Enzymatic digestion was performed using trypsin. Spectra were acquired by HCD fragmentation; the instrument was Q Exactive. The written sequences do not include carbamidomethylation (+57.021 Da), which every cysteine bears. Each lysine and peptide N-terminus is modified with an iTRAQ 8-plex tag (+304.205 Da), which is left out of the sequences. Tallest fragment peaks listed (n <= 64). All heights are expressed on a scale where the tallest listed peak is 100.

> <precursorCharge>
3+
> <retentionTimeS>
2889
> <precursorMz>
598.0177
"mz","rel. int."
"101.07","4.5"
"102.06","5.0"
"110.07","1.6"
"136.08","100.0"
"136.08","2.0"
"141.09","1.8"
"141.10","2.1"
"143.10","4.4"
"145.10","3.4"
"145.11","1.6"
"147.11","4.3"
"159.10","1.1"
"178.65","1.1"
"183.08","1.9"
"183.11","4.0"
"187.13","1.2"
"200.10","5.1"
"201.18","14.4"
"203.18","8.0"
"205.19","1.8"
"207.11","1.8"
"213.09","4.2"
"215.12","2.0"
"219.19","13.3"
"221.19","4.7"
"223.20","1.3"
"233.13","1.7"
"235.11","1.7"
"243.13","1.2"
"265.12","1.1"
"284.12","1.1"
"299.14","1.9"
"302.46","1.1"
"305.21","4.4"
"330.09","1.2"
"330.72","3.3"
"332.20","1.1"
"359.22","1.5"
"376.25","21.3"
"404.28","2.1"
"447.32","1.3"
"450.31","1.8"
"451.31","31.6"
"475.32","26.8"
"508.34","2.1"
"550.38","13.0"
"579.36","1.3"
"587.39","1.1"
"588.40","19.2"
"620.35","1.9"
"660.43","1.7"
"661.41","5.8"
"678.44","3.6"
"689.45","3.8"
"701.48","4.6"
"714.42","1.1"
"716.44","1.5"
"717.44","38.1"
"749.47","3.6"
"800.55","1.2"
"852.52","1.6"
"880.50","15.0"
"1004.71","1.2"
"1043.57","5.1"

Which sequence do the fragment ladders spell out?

The neutral mass of the precursor (m/z 598.0177, 3+) is 1791.031 Da.

y series, C-terminal end first, starting from the mass of water plus a proton (19.018):
y1 451.31: +432.29 = K(+304.21)
y2 550.38: +99.07 = V
y3 678.44: +128.06 = Q
y4 749.47: +71.03 = A
The whole peptide (MH+) lies 1042.57 above the last y ion, matching an unassigned stretch

The b ladder begins at 1.007 (a proton) and is read from the N-terminus:
b1 376.25: +375.24 = A with the terminal +304.21
b2 475.32: +99.07 = V
b3 588.40: +113.08 = L/I
b4 717.44: +129.04 = E
b5 880.50: +163.06 = Y
b6 1043.57: +163.07 = Y

The match is AVLEYYAQVK (calculated mass 1791.039 Da). These steps cannot tell L from I.

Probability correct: 99%
Fragment ions:
451.31 → y1 +K
550.38 → y2 +V
678.44 → y3 +Q
749.47 → y4 +A
376.25 → b1 +A
475.32 → b2 +V
588.40 → b3 +L
717.44 → b4 +E
880.50 → b5 +Y
1043.57 → b6 +Y
660.43 → y3-18
661.41 → y3-17
447.32 → a2
689.45 → a4
200.10 → internal-AQ
207.11 → internal-YA-28
235.11 → internal-YA
243.13 → internal-LE
101.07 → Imm-Q
102.06 → Imm-E
136.08 → Imm-Y
305.21 → intact tag